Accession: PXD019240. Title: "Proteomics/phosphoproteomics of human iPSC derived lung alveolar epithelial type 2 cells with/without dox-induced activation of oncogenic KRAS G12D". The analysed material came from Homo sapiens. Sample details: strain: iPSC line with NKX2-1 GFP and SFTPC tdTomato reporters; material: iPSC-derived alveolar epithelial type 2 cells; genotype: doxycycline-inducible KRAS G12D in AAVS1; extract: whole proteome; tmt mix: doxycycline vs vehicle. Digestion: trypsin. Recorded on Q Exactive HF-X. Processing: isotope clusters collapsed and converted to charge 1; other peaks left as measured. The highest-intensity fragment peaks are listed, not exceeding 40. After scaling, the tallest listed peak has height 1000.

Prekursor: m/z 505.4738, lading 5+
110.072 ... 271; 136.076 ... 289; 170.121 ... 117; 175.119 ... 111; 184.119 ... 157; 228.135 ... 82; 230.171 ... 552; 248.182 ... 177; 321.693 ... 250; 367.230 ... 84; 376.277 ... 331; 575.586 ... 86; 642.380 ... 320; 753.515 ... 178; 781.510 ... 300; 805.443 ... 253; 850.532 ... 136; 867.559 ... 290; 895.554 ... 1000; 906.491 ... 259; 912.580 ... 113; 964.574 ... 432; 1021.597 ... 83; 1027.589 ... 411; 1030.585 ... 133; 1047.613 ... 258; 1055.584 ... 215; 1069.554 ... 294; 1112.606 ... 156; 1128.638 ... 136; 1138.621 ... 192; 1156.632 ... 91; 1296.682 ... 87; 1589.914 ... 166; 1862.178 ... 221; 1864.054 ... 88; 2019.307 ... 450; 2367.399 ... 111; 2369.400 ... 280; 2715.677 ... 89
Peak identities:
376.28  y1 +K(tmt)
642.38  y3 +HE
321.69  y3++
805.44  y4 +Y
906.49  y5 +T
1069.55  y6 +Y
1296.68  y9 +GAV
367.23  b1 +(tmt)-H
184.12  b1++
781.51  b3 +GK(tmt)
895.55  b4 +N
1055.58  b5 +C(cam)
1156.63  b6 +T
1138.62  b6-H2O
753.52  a3
867.56  a4
1027.59  a5
1128.64  a6
228.14  GAV internal
110.07  immonium H
136.08  immonium Y
230.17  tag ion
Sequence: (tmt)-HGK(tmt)NC(cam)TAGAVYTYHEK(tmt), 99%
Mods: a TMT 6/10/11-plex tag on the N-terminus, a TMT 6/10/11-plex tag on K3, carbamidomethylation on C5 and a TMT 6/10/11-plex tag on K16 | Chemical formula: C103[13C]12H178N27[15N]3O31S | Monoisotopic mass: 2522.3309 Da | Precursor error: +0.7 ppm | Source protein: Nitric oxide synthase-interacting protein (NOSIP, Q9Y314) | Protein positions: 4-19 | Order taken from the database: G2-K3, G8-V10, H14-E15